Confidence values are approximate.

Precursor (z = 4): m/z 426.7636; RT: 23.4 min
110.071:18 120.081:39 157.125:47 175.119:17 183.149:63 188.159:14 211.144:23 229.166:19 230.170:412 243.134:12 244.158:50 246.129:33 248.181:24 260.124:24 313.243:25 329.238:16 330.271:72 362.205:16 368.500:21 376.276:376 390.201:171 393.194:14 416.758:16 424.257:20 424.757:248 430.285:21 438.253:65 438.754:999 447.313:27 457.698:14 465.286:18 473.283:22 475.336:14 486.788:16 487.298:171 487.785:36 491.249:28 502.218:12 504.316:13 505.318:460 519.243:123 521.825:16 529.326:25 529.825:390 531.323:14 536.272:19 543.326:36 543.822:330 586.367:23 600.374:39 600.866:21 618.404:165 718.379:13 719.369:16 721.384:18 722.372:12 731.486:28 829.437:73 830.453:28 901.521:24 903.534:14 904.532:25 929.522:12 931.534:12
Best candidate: (tmt)-C(cam)EK(tmt)PLLEK(tmt)
Confidence in the match: 0.99
Formula: C68[13C]12H137N14[15N]3O20S
Monoisotopic mass: 1703.0260 Da
Intensity explained: 63%
Specificity: one end was not made by the enzyme
Stretches of unproven order: none
Identified fragments: 183.149 internal PL-CO, 211.144 internal PL, 230.170 cleaved tag, 243.134 internal LE, 244.158 y(2)-H2O^2, 362.205 a(1), 376.276 y(1), 390.201 b(1), 438.754 b(3)^2, 491.249 a(2), 505.318 y(2), 519.243 b(2), 543.822 b(5)^2, 618.404 y(3), 731.486 y(4)

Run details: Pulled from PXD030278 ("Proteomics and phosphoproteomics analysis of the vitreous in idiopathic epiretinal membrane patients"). The specimen is from Homo sapiens. Sample conditions: material: vitreous humor. Cleavage enzyme: trypsin. The fragmentation method was HCD, and the measurements were made on Orbitrap Exploris 480.